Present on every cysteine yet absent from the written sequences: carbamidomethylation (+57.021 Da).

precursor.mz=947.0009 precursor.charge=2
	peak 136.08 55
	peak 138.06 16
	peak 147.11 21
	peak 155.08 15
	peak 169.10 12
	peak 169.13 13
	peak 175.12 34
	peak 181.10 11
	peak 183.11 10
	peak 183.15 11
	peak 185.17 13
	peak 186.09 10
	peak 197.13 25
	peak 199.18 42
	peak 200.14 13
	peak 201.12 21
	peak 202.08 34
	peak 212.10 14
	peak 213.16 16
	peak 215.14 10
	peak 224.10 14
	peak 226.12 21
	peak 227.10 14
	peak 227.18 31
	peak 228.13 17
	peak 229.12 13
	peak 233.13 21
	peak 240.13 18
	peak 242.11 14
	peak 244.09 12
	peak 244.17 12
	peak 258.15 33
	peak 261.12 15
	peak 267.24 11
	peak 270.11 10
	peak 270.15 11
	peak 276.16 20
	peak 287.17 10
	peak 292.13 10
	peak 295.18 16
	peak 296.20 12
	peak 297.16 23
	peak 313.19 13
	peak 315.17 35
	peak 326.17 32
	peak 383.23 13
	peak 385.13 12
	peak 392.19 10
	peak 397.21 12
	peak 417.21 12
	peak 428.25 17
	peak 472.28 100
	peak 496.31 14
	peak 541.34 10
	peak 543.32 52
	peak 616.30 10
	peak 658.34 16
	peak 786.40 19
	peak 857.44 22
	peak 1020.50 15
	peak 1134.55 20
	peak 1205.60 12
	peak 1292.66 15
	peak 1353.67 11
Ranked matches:
- LLSNLFANYAGADAPVEK (confident)
PTMs: none
Elemental formula: C86H133N21O27
Error: +10.2 ppm
Share of listed intensity explained: 64%
Cleavages seen: 13 of 17
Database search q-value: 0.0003
Residues whose order the peaks leave open: S3-N4, G11-A12, P15-V16
Interpreted peaks:
- Y immonium, 136.08
- y1, 147.11
- internal AP, 169.10
- internal PV-CO, 169.13
- internal LS-H2O, 183.11
- internal AN, 186.09
- internal PV, 197.13
- a2, 199.18
- internal NL-CO, 200.14
- internal LS, 201.12
- internal SN, 202.08
- b2, 227.18
- internal NL, 228.13
- internal VE, 229.12
- internal GAD, 244.09
- y2-H2O, 258.15
- y2, 276.16
- internal YAG, 292.13
- b3-H2O, 296.20
- internal LSN-H2O, 297.16
- internal LSN, 315.17
- internal PVE, 326.17
- internal APVE, 397.21
- b4, 428.25
- y4, 472.28
- b5, 541.34
- y5, 543.32
- y6, 658.34
- y8, 786.40
- y9, 857.44
- y10, 1020.50
- y11, 1134.55
- y12, 1205.60

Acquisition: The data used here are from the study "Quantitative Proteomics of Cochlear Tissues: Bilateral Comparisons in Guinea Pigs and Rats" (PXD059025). Species in the dataset: Rattus norvegicus and Cavia porcellus. Sample conditions: run type: fraction series; material: cochlea (whole tissue); health: healthy; extract: SDS-PAGE in-gel trypsin digest; fraction: gel slice 2. The proteins had been digested by trypsin. Spectra were acquired by HCD fragmentation; the instrument was Q Exactive.